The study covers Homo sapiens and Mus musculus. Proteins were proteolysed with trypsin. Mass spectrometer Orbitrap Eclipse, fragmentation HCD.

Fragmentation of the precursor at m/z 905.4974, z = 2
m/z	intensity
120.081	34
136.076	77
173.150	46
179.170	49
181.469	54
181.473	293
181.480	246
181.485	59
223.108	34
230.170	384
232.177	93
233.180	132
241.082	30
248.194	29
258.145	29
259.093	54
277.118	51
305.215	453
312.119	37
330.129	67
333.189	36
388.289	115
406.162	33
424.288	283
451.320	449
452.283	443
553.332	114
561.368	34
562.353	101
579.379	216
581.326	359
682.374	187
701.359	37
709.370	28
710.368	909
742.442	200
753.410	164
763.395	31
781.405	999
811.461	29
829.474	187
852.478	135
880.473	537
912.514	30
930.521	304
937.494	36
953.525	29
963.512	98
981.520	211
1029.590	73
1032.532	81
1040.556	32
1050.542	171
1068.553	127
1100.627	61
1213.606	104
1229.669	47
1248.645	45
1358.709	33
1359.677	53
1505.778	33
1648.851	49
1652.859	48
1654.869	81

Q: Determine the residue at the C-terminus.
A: Lysine (K).

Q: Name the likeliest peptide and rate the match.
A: (tmtpro)-FEEAVTSYQK(tmtpro)
P(correct): 99%

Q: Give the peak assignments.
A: 120.081: immonium F; 136.076: immonium Y; 241.082: int EE-H2O; 259.093: int EE; 305.215: whole tag; 312.119: int EEA-H2O; 330.129: int EEA; 424.288: a1; 451.320: y1; 452.283: b1; 553.332: a2; 561.368: y2-H2O; 562.353: y2-NH3; 579.379: y2; 581.326: b2; 682.374: a3; 710.368: b3; 742.442: y3; 753.410: a4; 763.395: b4-H2O; 781.405: b4; 811.461: y4-H2O; 829.474: y4; 852.478: a5; 880.473: b5; 912.514: y5-H2O; 930.521: y5; 953.525: a6; 963.512: b6-H2O; 981.520: b6; 1029.590: y6; 1040.556: a7; 1050.542: b7-H2O; 1068.553: b7; 1100.627: y7; 1213.606: b8-H2O; 1229.669: y8; 1358.709: y9; 1359.677: b9

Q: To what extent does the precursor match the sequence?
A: Since the calculated m/z is 905.4976, the error works out to -0.2 ppm.

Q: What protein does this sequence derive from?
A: Small glutamine-rich tetratricopeptide repeat-containing protein beta (SGTB, Q96EQ0, Homo sapiens), residues 169 to 178 (not unique: other genes encoding it, 1).

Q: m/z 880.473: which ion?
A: m/z 880.473 is assigned as b5, that is, the first 5 residues (FEEAV), charge 1+.